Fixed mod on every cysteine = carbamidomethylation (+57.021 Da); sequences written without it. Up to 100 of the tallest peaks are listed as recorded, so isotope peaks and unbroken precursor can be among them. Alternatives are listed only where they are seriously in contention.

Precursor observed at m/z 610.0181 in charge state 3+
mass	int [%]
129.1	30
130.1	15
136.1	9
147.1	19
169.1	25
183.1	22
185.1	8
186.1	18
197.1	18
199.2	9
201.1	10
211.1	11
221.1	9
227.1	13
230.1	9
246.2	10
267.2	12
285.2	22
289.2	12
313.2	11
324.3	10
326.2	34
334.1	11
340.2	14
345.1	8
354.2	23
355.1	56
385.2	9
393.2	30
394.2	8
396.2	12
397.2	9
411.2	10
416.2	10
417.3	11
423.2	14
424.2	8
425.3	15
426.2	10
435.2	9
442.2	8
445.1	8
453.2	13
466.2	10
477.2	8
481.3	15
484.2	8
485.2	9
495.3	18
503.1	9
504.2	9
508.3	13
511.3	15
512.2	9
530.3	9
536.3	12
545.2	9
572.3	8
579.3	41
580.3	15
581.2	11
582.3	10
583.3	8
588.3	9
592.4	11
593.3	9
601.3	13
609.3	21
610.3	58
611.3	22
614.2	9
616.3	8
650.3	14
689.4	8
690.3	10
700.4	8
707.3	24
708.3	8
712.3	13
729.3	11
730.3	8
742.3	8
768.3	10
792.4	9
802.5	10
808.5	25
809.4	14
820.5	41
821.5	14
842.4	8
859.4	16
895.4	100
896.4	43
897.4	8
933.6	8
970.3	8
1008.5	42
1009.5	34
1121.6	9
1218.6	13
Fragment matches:
m/z 129.1: y1-H2O
m/z 147.1: y1
m/z 169.1: b2-NH3
m/z 186.1: b2
m/z 246.2: y2
m/z 267.2: b3-H2O
m/z 285.2: b3
m/z 393.2: y3
m/z 394.2: y3 isotope
m/z 411.2: b8++
m/z 481.3: b5
m/z 511.3: b10++
m/z 579.3: y4
m/z 580.3: y4 isotope
m/z 592.4: b6-H2O
m/z 616.3: b12-H2O++
m/z 689.4: b7-H2O or y5-H2O
m/z 690.3: b7-NH3 or y5-NH3
m/z 707.3: y5 or b7
m/z 802.5: b8-H2O
m/z 808.5: y6
m/z 809.4: y6 isotope
m/z 820.5: b8
m/z 821.5: b8 isotope
m/z 895.4: y7
m/z 896.4: y7 isotope
m/z 933.6: b9
m/z 1008.5: y8
m/z 1009.5: y8 isotope
m/z 1121.6: y9 or b11
Top candidate: GKVPVEPLLSTQWFVK (confidence 99%)
Modifications: none
Elemental formula: C88H138N20O22
Theoretical neutral mass: 1827.0295 Da
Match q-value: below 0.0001
Protein's organism: Trichodesmium erythraeum
Observed mass: 1827.032 Da

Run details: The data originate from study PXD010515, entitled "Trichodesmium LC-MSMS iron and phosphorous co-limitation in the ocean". Sampled organism(s): Trichodesmium erythraeum IMS101. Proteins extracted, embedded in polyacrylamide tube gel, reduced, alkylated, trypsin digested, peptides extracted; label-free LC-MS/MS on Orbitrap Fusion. Sample conditions: strain: IMS101. Proteins were proteolysed with trypsin. Instrument of acquisition: Orbitrap Fusion. Fragments were measured at unit resolution, so match them within 0.5 m/z.